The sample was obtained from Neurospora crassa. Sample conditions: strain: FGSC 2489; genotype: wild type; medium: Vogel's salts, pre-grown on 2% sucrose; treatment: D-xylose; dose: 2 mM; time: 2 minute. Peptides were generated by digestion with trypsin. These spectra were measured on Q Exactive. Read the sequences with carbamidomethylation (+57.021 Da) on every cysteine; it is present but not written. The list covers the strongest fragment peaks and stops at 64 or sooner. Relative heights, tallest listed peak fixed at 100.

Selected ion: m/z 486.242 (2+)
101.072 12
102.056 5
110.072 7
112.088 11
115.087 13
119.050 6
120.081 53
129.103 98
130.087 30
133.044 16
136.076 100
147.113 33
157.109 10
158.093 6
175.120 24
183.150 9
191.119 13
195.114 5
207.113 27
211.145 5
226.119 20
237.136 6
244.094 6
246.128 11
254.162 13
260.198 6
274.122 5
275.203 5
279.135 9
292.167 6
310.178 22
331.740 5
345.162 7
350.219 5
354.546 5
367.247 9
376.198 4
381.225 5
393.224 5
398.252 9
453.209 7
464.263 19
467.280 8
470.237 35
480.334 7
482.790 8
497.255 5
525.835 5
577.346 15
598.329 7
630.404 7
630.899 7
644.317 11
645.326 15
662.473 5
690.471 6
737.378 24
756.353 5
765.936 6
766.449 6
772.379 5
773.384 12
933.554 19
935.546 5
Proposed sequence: AYCLAFAR, confident, 99%
PTMs: only the fixed ones; Elemental formula: C44H66N12O11S; Monoisotopic mass: 970.4695 Da; Matched intensity: 36%; Bond coverage: 5 of 7; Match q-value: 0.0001; Protein match: Peroxisomal hydratase-dehydrogenase-epimerase (fox-2, Q01373); Order not fixed by the main ion series: A1-Y2, F6-A7
Matched peaks:
  112.09 imm(R-NH3)
  120.08 imm(F)
  133.04 imm(C(cam))
  136.08 imm(Y)
  157.11 y1-H2O
  158.09 y1-NH3
  175.12 y1
  207.11 a2
  345.16 int(CLA)
  376.20 y3-NH3
  393.22 y3
  464.26 y4
  577.35 y5
  737.38 y6